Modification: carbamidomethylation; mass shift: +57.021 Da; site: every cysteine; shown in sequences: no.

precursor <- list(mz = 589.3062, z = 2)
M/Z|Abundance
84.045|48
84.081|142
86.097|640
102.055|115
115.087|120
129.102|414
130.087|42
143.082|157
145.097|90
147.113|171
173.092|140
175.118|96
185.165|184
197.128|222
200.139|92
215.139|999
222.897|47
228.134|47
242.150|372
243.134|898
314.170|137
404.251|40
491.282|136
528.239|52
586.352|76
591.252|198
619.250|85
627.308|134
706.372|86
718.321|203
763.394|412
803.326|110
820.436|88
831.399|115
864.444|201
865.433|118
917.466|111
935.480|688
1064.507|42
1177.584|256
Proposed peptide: LEATGSQSGTVK - firm, 99%
Elemental formula: C48H84N14O20
Theoretical neutral mass: 1176.5986 Da
Share of listed intensity explained: 66%
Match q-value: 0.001
Protein: Peptidyl-prolyl cis-trans isomerase (BJF96_g9547, A0A2J8BQY5)
Residues: 158-169
Termini: one end was not made by the enzyme
Fragment ions: 147.113: y1, 404.251: y4, 491.282: y5, 706.372: y7, 763.394: y8, 864.444: y9, 935.480: y10, 243.134: b2, 314.170: b3, 129.102: y1-H2O, 130.087: y1-NH3, 917.466: y10-H2O, 215.139: a2, 145.097: int(AT-CO), 173.092: int(AT), 84.045: E-H2O immonium, 84.081: K-NH3 immonium, 86.097: L/I immonium, 102.055: E immonium

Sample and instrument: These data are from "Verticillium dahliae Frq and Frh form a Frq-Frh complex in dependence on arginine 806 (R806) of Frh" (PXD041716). The sample derives from Verticillium dahliae JR2. Sample details: strain: JR2; material: mycelium; medium: simulated xylem medium; time: 2 days; extract: GFP pull-down eluate. For digestion, trypsin was used. Source instrument: Q Exactive HF. Peaks come from MaxQuant's processed lists, in which most multiply charged fragments are given as 1+.